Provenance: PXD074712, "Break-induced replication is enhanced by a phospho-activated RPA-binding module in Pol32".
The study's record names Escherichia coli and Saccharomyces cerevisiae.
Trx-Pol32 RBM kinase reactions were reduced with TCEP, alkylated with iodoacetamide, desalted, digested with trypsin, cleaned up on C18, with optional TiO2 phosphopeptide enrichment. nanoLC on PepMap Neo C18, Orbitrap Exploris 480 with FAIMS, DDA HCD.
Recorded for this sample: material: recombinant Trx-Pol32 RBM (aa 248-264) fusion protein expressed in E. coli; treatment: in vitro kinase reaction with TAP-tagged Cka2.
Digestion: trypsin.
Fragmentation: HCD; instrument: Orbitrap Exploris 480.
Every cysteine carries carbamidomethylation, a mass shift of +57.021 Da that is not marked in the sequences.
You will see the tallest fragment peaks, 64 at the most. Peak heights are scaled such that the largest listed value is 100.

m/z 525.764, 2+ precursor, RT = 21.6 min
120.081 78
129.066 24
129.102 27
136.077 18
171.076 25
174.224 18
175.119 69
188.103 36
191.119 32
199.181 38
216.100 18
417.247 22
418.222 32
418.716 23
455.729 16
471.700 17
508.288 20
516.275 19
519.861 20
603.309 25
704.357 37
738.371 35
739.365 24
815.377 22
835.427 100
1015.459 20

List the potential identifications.
  NTPTEYGIR (fairly confident)

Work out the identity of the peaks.
835.427 -> y7, 175.119 -> y1, 188.103 -> a2, 738.371 -> y6, 418.222 -> y7++, 508.288 -> y4, 136.077 -> Y immonium, 216.100 -> b2

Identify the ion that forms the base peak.
m/z 835.427 is assigned as y7, that is, the last 7 residues (PTEYGIR), charge 1+.

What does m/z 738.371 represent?
The peak at m/z 738.371 comes from y6, that is, the last 6 residues (TEYGIR), charge 1+.

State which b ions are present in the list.
b2.

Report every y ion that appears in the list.
y1, y4, y6 and y7.